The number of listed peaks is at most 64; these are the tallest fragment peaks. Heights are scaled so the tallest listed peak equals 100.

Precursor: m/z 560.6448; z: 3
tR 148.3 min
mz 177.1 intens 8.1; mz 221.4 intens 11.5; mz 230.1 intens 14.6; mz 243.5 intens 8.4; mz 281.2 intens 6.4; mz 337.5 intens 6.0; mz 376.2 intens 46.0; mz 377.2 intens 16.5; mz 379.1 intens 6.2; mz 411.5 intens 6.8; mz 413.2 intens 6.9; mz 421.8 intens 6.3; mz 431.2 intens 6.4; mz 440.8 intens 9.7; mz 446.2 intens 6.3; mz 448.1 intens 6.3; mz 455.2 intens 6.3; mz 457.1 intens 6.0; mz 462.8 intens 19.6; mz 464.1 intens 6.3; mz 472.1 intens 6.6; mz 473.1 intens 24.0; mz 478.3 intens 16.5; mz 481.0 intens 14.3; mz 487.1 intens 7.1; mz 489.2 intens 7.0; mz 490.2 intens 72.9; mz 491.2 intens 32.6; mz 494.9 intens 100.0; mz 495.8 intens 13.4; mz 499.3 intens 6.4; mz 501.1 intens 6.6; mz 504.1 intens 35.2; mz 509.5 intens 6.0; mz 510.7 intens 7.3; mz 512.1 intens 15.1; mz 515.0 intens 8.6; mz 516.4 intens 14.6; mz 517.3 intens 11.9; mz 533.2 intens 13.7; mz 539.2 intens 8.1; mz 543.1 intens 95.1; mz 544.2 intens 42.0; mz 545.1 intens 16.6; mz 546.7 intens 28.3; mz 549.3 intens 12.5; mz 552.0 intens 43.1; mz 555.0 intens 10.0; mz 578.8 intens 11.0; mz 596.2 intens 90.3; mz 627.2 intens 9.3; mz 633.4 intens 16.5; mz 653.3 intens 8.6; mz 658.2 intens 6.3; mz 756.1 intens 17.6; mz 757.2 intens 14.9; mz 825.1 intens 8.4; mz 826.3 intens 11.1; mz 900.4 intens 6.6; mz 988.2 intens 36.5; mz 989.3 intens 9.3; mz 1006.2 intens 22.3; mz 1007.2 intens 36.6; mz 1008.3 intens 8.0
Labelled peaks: 376.2 y1 +K[TMT6plex], 490.2 y2 +N, 281.2 y3++ +A, 462.8 y6++ +SYI, 512.1 y7++ +V, 756.1 b4, 1006.2 b6 +SY, 504.1 b6++, 596.2 b8++ +IA, 472.1 y2-H2O, 473.1 y2-NH3, 543.1 y3-H2O, 633.4 y9-H2O++, 446.2 b2-H3PO4, 658.2 b4-H3PO4, 413.2 b5-H2O++, 494.9 b6-H2O++, 546.7 b8-H3PO4++, 377.2 y1 iso1, 491.2 y2 iso1
Suggested sequence: [TMT6plex]-S[Phospho]FLVSYIANK[TMT6plex] (moderate, 70%) or [TMT6plex]-SFLVS[Phospho]YIANK[TMT6plex] (very low, 25%)
Species: Mus musculus
Neutral mass: 1678.913 Da

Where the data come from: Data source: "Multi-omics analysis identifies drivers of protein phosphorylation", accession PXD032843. Organism of origin: Mus musculus. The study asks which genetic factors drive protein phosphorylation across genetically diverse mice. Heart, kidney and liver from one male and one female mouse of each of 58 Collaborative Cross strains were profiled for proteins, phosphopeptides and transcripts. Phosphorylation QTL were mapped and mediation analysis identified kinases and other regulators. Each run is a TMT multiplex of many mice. Sample conditions: strain: Collaborative Cross strains (mixed in multiplex); material: liver; treatment: fasted 6 hours; extract: Fe-NTA phosphopeptide enrichment; multiplexed samples: male and female mice of 58 Collaborative Cross strains plus pooled reference. Peptides were generated by digestion with trypsin. Precursor fragmentation: CID. MS2 resolution: low (0.5 m/z tolerance).